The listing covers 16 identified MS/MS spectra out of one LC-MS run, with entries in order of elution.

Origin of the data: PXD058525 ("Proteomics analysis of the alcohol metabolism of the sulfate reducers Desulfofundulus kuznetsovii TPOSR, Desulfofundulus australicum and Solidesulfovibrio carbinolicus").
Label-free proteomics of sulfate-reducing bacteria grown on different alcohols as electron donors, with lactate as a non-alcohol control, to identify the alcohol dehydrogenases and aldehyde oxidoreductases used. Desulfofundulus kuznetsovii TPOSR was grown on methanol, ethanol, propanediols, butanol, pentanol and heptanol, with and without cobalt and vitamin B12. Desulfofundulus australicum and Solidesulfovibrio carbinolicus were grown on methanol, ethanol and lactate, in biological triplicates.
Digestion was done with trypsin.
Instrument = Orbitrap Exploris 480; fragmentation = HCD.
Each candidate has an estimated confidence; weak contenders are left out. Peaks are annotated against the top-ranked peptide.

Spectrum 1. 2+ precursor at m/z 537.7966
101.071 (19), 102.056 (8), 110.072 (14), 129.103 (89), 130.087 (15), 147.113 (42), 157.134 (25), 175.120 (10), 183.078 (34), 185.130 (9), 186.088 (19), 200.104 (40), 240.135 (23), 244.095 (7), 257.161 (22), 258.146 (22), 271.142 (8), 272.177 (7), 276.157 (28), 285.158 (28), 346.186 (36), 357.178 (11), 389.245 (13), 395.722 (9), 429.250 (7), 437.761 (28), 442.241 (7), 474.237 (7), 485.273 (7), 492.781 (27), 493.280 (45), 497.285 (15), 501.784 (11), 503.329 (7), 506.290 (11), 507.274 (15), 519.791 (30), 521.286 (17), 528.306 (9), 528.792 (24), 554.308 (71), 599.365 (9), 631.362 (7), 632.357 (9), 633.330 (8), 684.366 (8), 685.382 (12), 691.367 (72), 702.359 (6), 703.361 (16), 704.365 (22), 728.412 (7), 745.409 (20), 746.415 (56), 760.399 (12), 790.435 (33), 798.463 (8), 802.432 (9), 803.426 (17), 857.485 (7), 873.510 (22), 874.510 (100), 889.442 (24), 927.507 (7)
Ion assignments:
175.120,y1+
272.177,y2+
497.285,y4+
554.308,y5+
691.367,y6+
346.186,y6++
790.435,y7+
395.722,y7++
186.088,b3+
285.158,b4+
521.286,b6+
803.426,b9+
257.161,a4+
528.792,p-H2O++
101.071,Q immonium
110.072,H immonium
Possible peptides: {"GGAVVHGPQPR": "almost certain"}
Matched intensity: 30% | Backbone bonds with an ion: 7 of 10

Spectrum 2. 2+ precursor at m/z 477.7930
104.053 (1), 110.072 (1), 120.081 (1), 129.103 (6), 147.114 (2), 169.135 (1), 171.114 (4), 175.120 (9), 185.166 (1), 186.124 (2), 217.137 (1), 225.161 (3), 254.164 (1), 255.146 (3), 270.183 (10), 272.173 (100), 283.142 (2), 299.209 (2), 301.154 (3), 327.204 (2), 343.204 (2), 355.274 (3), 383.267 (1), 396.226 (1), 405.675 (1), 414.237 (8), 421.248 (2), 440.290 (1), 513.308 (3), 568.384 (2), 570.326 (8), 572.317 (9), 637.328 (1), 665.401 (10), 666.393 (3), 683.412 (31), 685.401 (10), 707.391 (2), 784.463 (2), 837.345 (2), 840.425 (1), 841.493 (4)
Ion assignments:
175.120,y1+
272.173,y2+
572.317,y5+
685.401,y6+
343.204,y6++
784.463,y7+
841.493,y8+
421.248,y8++
171.114,b2+
270.183,b3+
383.267,b4+
440.290,b5+
568.384,b6+
683.412,b7+
254.164,y2-H2O+
255.146,y2-NH3+
665.401,b7-H2O+
355.274,a4+
186.124,int GK
299.209,int IGK
301.154,int GKD
327.204,int GVIG
414.237,int IGKD
Possible peptides: {"IGVIGKDPR": "almost certain"}
Matched intensity: 84% | Backbone bonds with an ion: 8 of 8

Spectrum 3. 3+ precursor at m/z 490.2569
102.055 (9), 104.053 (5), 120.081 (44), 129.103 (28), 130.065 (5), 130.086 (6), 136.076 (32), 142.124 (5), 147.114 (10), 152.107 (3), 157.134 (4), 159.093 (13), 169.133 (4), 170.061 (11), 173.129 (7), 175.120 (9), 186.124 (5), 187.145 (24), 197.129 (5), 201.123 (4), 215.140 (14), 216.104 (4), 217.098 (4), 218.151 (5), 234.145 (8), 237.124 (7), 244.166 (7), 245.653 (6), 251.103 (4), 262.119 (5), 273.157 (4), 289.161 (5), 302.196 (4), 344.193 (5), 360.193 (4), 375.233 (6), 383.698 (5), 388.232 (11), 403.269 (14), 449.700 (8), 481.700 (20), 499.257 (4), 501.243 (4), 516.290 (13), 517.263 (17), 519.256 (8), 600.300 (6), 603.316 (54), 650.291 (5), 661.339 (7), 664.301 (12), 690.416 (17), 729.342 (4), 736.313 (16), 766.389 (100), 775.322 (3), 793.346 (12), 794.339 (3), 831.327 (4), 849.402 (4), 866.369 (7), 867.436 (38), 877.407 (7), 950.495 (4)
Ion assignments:
147.114,y1+
218.151,y2+
403.269,y4+
245.653,y5++
302.196,y6++
690.416,y7+
950.495,y9+
661.339,y12++
262.119,b2+
519.256,b4+
650.291,b5+
866.369,b7+
129.103,y1-H2O+
130.086,y1-NH3+
201.123,y2-NH3+
501.243,b4-H2O+
273.157,int SGK
344.193,int SGKA
102.055,E immonium
104.053,M immonium
120.081,F immonium
Possible peptides: {"FNKEMESLSGKAK": "almost certain"}
Matched intensity: 27% | Backbone bonds with an ion: 10 of 12

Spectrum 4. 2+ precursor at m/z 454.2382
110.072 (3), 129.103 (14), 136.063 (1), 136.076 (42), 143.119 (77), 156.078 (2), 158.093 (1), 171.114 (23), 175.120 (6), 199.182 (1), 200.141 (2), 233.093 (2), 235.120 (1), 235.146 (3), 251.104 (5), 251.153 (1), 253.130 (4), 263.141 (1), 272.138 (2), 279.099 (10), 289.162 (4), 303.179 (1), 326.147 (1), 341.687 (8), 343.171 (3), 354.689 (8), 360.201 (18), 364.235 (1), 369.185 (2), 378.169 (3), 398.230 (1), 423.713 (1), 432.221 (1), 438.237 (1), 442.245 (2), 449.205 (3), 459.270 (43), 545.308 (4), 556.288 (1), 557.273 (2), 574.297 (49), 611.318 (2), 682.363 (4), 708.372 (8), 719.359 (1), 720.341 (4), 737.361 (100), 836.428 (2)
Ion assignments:
175.120,y1+
289.162,y2+
360.201,y3+
459.270,y4+
574.297,y5+
737.361,y6+
369.185,y6++
836.428,y7+
171.114,b2+
449.205,b4+
158.093,y1-NH3+
272.138,y2-NH3+
343.171,y3-NH3+
442.245,y4-NH3+
556.288,y5-H2O+
557.273,y5-NH3+
720.341,y6-NH3+
143.119,a2+
235.146,int VY-CO
251.104,int YD-CO
263.141,int VY
279.099,int YD
378.169,int VYD
136.076,Y immonium
Possible peptides: {"AVYDVANR": "almost certain"}
Matched intensity: 84% | Backbone bonds with an ion: 7 of 7
Further peaks fit a co-eluting peptide: LLHLEQR [z=2] - y2+ 303.179, b3+ 364.235, y3+ 432.221, y4+ 545.308, y5+ 682.363

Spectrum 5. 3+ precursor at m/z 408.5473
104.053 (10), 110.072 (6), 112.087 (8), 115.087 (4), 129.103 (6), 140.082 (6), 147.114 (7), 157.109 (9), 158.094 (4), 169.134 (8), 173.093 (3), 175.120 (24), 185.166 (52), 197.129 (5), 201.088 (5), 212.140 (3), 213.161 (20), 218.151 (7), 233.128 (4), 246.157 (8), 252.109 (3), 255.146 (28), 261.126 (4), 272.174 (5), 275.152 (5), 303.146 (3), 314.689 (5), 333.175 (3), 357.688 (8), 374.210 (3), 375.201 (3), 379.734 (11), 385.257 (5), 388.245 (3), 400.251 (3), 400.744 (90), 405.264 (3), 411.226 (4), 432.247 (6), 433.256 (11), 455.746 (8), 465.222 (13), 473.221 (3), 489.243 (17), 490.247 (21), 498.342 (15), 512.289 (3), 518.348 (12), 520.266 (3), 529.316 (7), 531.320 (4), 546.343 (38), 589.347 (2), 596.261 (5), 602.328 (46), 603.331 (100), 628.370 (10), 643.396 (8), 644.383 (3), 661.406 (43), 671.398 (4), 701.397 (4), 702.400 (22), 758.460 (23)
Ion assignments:
147.114,y1+
218.151,y2+
333.175,y3+
432.247,y4+
531.320,y5+
628.370,y6+
314.689,y6++
252.109,b2+
465.222,b5+
596.261,b6+
129.103,y1-H2O+
104.053,M immonium
110.072,H immonium
Possible peptides: {"HNVGGMPVVDAK": "highly likely"}
Matched intensity: 10% | Backbone bonds with an ion: 8 of 11

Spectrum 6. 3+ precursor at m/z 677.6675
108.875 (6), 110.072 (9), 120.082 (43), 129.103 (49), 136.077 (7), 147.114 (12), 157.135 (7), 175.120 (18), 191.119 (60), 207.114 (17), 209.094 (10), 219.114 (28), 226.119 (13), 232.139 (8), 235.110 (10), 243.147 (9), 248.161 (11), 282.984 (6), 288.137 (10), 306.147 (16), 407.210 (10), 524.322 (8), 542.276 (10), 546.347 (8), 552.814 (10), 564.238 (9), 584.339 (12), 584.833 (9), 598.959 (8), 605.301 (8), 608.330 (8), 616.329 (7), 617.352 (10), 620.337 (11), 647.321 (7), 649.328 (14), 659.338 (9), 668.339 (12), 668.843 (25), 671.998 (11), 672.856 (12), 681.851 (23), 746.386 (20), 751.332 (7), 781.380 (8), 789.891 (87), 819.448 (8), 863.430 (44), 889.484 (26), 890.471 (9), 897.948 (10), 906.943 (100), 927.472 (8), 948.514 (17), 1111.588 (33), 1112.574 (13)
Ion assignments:
175.120,y1+
546.347,y5+
889.484,y9+
552.814,y11++
681.851,y13++
746.386,y14++
789.891,y15++
863.430,y16++
906.943,y17++
219.114,b2+
306.147,b3+
608.330,y12-H2O++
672.856,y13-H2O++
781.380,y15-NH3++
897.948,y17-H2O++
288.137,b3-H2O+
191.119,a2+
671.998,p-NH3+++
207.114,int FS-CO
235.110,int FS
120.082,F immonium
Possible peptides: {"AFSFSEEESKGSQATAAKR": "highly likely"}
Matched intensity: 58% | Backbone bonds with an ion: 9 of 18

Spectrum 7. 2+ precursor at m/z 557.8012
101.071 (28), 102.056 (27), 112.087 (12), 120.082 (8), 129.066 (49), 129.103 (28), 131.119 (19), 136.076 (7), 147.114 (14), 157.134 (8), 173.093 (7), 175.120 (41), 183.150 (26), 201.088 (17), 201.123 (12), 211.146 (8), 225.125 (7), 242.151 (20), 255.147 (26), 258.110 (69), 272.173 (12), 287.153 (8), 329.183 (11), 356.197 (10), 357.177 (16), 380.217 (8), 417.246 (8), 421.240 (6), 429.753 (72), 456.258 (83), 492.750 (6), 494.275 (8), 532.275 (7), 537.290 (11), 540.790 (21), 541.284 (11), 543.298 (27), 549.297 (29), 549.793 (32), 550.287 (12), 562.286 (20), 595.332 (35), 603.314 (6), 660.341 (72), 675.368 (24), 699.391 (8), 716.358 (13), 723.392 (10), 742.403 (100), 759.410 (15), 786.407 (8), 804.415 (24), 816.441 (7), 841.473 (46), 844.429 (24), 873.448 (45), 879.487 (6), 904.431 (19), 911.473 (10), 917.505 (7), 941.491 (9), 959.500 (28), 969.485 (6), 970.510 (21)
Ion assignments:
175.120,y1+
417.246,y3+
532.275,y4+
603.314,y5+
660.341,y6+
759.410,y7+
873.448,y8+
242.151,b2+
356.197,b3+
492.750,y9-NH3++
225.125,b2-NH3+
494.275,b5-H2O+
101.071,Q immonium
102.056,E immonium
112.087,R-NH3 immonium
Possible peptides: {"LQNVGADIER": "almost certain"}
Matched intensity: 22% | Backbone bonds with an ion: 7 of 9

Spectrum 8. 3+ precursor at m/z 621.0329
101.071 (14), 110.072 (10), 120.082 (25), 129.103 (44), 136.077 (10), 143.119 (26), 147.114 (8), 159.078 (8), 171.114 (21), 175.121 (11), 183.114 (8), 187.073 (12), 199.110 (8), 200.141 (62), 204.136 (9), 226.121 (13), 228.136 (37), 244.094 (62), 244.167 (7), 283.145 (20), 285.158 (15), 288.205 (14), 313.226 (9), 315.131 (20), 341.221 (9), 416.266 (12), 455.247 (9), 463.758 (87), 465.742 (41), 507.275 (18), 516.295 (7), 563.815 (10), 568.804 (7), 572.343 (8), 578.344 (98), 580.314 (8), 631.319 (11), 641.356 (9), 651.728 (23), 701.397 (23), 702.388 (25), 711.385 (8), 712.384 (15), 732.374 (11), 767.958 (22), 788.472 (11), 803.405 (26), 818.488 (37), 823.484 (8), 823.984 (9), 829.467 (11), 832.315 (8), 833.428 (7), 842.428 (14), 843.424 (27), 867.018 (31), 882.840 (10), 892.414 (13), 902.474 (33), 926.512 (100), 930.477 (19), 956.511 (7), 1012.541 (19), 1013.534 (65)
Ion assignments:
147.114,y1+
244.167,y2+
767.958,y14++
818.488,y15++
867.018,y16++
578.344,y16+++
226.121,b3+
129.103,y1-H2O+
101.071,a2+
Possible peptides: {"GAPTAERVPEGVALRIPK": "highly likely"}
Matched intensity: 20% | Backbone bonds with an ion: 5 of 17

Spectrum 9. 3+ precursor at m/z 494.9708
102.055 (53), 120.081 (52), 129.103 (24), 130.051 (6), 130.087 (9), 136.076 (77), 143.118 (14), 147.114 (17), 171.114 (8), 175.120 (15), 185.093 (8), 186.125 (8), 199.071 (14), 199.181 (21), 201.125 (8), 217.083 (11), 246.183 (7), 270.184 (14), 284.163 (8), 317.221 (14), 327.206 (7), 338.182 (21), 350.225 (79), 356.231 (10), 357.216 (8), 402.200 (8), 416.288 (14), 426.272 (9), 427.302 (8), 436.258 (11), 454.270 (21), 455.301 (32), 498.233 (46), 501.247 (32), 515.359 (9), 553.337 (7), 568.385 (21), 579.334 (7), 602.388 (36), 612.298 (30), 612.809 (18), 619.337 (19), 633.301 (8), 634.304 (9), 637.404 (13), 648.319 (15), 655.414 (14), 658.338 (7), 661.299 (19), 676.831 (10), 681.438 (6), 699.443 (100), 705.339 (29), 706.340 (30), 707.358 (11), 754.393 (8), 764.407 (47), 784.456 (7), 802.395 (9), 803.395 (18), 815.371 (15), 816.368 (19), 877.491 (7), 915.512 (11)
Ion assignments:
147.114,y1+
246.183,y2+
317.221,y3+
416.288,y4+
515.359,y5+
602.388,y6+
699.443,y7+
350.225,y7++
915.512,y9+
186.125,b2+
356.231,b4+
455.301,b5+
568.385,b6+
655.414,b7+
784.456,b8+
129.103,y1-H2O+
130.087,y1-NH3+
681.438,y7-H2O+
637.404,b7-H2O+
427.302,a5+
270.184,int GIV
284.163,int PSV
357.216,int SVVA
454.270,int PSVVA
553.337,int PSVVAV
102.055,E immonium
Possible peptides: {"GKGIVLSEPSVVAVK": "almost certain"}
Matched intensity: 44% | Backbone bonds with an ion: 12 of 14
Further peaks fit a co-eluting peptide: EETRYPGFYYR [z=3] - y1+ 175.120, y2+ 338.182, y3+ 501.247, y4+ 648.319, y5+ 705.339, y6+ 802.395

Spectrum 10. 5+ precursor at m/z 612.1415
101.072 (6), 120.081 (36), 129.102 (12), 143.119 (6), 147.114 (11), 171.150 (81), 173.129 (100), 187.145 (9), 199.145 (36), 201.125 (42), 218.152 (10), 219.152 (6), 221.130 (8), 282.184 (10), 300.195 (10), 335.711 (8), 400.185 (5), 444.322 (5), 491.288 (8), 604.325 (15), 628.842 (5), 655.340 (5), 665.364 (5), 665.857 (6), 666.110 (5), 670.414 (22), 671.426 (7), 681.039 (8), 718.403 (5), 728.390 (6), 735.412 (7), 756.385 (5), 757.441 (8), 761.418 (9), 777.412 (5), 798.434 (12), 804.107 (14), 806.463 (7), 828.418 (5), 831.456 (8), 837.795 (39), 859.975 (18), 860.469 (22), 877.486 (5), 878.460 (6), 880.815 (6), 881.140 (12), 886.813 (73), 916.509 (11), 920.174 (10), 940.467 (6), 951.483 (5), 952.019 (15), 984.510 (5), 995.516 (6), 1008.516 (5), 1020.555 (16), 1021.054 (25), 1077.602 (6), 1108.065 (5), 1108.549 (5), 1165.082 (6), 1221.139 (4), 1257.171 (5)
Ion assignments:
147.114,y1+
218.152,y2+
444.322,y4+
670.414,y6+
335.711,y6++
757.441,y7+
831.456,y15++
859.975,y16++
916.509,y17++
952.019,y18++
1020.555,y19++
718.403,y20+++
804.107,y22+++
837.795,y23+++
886.813,y24+++
199.145,b2+
300.195,b3+
129.102,y1-H2O+
201.125,y2-NH3+
282.184,b3-H2O+
604.325,b11-H2O++
171.150,a2+
101.072,Q immonium
120.081,F immonium
1021.054,y19++ isotope
Possible peptides: {"VVTVFTEQIHALGPATRHENVSPELLAK": "almost certain"}
Matched intensity: 60% | Backbone bonds with an ion: 16 of 27

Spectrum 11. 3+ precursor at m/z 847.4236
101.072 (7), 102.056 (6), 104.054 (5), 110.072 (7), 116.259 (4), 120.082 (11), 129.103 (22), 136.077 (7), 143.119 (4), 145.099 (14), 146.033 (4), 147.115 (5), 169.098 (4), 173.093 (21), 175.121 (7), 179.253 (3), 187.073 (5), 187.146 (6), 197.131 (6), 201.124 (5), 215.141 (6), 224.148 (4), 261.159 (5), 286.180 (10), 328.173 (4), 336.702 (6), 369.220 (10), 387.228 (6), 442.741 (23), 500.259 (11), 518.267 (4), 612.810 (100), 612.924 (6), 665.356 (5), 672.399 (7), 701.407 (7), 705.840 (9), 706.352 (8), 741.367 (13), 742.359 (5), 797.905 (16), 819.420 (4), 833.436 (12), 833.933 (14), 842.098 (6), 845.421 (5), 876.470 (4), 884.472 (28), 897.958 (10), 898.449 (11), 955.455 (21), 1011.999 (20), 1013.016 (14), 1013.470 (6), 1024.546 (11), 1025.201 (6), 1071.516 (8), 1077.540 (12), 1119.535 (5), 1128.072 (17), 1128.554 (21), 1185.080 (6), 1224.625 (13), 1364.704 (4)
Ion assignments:
175.121,y1+
672.399,y5+
336.702,y5++
884.472,y7+
442.741,y7++
500.259,y8++
1224.625,y10+
612.810,y10++
705.840,y12++
741.367,y13++
797.905,y14++
833.436,y15++
897.958,y16++
955.455,y17++
1011.999,y18++
1077.540,y19++
173.093,b2+
286.180,b3+
387.228,b4+
518.267,b5+
1119.535,y20-NH3++
369.220,b4-H2O+
145.099,a2+
187.073,int AD
187.146,int LT-CO
197.131,int LT-H2O
215.141,int LT
101.072,Q immonium
102.056,E immonium
104.054,M immonium
833.933,y15++ isotope
Possible peptides: {"TALTMLDEAIAADPQDPDLRNNR": "almost certain"}
Matched intensity: 64% | Backbone bonds with an ion: 15 of 22

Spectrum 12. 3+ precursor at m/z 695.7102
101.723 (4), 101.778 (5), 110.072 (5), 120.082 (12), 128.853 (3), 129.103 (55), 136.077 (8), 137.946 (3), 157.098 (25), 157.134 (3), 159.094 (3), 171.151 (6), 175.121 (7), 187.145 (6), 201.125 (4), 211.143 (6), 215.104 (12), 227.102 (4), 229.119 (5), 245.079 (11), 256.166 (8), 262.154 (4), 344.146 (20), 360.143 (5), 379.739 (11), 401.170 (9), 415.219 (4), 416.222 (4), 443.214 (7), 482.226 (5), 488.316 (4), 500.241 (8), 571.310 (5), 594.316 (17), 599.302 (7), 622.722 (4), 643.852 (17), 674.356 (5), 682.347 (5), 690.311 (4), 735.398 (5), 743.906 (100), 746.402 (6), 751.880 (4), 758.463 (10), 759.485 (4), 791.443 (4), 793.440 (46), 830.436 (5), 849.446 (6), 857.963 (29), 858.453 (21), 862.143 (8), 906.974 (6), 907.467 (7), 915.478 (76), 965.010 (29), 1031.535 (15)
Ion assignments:
175.121,y1+
758.463,y7+
379.739,y7++
594.316,y11++
643.852,y12++
743.906,y14++
793.440,y15++
857.963,y16++
915.478,y17++
965.010,y18++
157.098,b2+
256.166,b3+
500.241,b5+
599.302,b6+
735.398,y14-NH3++
849.446,y16-NH3++
906.974,y17-NH3++
482.226,b5-H2O+
129.103,a2+
571.310,a6+
201.125,int VT
215.104,int VD
229.119,int EV
245.079,int DE
344.146,int VDE
443.214,int VVDE
907.467,y17-NH3++ isotope
Possible peptides: {"GVVDEVVTVANEDALATARR": "highly likely"}
Matched intensity: 75% | Backbone bonds with an ion: 9 of 19

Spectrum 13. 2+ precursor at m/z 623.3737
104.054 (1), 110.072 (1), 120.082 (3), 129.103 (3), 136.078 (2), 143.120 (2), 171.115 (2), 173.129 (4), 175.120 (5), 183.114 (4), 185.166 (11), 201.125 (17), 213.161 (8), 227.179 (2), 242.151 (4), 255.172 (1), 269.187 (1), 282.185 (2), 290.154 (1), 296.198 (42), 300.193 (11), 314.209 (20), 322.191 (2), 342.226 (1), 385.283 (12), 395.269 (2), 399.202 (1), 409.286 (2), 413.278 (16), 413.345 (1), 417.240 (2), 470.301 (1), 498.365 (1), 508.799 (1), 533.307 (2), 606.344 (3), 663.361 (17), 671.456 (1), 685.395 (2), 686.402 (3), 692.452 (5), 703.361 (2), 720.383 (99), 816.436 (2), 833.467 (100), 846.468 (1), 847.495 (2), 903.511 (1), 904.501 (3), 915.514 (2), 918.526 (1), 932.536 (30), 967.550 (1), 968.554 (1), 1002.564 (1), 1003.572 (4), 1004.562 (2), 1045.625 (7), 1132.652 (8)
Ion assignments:
175.120,y1+
322.191,y2+
606.344,y5+
663.361,y6+
720.383,y7+
833.467,y8+
417.240,y8++
932.536,y9+
1045.625,y10+
1132.652,y11+
201.125,b2+
314.209,b3+
413.278,b4+
703.361,y7-NH3+
816.436,y8-NH3+
915.514,y9-NH3+
183.114,b2-H2O+
296.198,b3-H2O+
395.269,b4-H2O+
173.129,a2+
385.283,a4+
143.120,int IG-CO
171.115,int IG
185.166,int LV-CO
213.161,int LV
282.185,int SLV-H2O
300.193,int SLV
120.082,F immonium
Possible peptides: {"ISLVIGGGNIFR": "almost certain"}
Matched intensity: 88% | Backbone bonds with an ion: 9 of 11

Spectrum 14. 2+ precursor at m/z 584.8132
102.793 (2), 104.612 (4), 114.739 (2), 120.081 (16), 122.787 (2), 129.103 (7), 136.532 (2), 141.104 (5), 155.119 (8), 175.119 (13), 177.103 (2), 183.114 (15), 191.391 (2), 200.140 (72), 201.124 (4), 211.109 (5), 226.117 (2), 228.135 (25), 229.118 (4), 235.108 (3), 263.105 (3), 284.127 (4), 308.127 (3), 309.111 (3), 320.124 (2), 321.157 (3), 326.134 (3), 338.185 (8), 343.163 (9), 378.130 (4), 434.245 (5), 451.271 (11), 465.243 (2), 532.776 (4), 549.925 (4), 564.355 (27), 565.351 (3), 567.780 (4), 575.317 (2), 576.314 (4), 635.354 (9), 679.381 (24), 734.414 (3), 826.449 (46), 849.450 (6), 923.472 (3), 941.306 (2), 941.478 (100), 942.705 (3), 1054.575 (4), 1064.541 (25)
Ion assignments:
175.119,y1+
338.185,y2+
451.271,y3+
564.355,y4+
679.381,y5+
826.449,y6+
941.478,y7+
1054.575,y8+
228.135,b2+
343.163,b3+
321.157,y2-NH3+
434.245,y3-NH3+
923.472,y7-H2O+
211.109,b2-NH3+
326.134,b3-NH3+
200.140,a2+
201.124,int LD-CO
229.118,int LD
235.108,int DF-CO
263.105,int DF
378.130,int DFD
120.081,F immonium
Possible peptides: {"NLDFDILYR": "highly likely"}
Matched intensity: 74% | Backbone bonds with an ion: 8 of 8

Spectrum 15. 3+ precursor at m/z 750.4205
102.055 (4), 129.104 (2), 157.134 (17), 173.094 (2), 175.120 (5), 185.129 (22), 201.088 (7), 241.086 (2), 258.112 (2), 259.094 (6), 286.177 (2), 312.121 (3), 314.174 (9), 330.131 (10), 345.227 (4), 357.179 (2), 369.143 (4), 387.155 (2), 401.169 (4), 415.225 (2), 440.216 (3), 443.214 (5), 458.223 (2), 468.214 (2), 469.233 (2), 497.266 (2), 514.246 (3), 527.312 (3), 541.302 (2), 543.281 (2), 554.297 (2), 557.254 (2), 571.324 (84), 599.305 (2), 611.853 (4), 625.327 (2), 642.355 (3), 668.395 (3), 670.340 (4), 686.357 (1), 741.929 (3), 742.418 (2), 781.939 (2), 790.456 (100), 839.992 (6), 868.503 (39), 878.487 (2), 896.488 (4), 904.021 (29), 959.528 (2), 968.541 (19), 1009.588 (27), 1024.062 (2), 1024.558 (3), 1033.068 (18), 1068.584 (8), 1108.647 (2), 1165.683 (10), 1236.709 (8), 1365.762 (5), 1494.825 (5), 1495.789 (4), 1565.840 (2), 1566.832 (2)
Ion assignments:
175.120,y1+
345.227,y3+
571.324,y5+
686.357,y6+
896.488,y8+
1165.683,y10+
611.853,y11++
668.395,y12++
741.929,y13++
790.456,y14++
839.992,y15++
868.503,y16++
904.021,y17++
968.541,y18++
1033.068,y19++
1068.584,y20++
185.129,b2+
314.174,b3+
443.214,b4+
670.340,b7+
554.297,y5-NH3+
878.487,y8-H2O+
781.939,y14-NH3++
959.528,y18-H2O++
1024.062,y19-H2O++
1024.558,y19-NH3++
157.134,a2+
286.177,a3+
415.225,a4+
642.355,a7+
173.094,int AE-CO
201.088,int AE
241.086,int EE-H2O
258.112,int EAG
259.094,int EE
312.121,int AEE-H2O
330.131,int AEE
357.179,int EAGV
387.155,int EEAG
401.169,int AEEA
102.055,E immonium
Possible peptides: {"LAEEAGVPFLGRLPIDPEVAR": "almost certain"}
Matched intensity: 84% | Backbone bonds with an ion: 16 of 20

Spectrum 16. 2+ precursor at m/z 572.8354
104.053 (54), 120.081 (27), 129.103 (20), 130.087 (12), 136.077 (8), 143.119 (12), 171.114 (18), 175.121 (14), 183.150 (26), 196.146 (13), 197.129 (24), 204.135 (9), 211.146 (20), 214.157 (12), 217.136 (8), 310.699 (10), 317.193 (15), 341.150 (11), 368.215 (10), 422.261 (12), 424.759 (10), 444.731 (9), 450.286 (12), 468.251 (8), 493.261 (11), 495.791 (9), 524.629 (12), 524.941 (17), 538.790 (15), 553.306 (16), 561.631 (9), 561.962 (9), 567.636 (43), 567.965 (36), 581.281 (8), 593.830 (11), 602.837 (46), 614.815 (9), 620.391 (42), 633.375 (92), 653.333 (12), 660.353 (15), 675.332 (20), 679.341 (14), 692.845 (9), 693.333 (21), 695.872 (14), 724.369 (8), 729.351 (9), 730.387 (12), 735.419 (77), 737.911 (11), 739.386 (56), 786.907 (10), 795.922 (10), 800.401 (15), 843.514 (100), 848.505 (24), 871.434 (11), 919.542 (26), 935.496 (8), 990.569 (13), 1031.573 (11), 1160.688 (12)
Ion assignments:
175.121,y1+
633.375,y5+
317.193,y5++
843.514,y7+
422.261,y7++
1031.573,y9+
171.114,b2+
143.119,a2+
104.053,M immonium
120.081,F immonium
Possible peptides: {"LGMPLPFTLR": "highly likely"}
Matched intensity: 28% | Backbone bonds with an ion: 5 of 9
Further peaks fit a co-eluting peptide: FPNEAGLAAIDGLFKR [z=3] - y3+ 450.286, y5+ 620.391, y6+ 735.419, b8+ 800.401, y7+ 848.505, b9+ 871.434, y8+ 919.542, y11+ 1160.688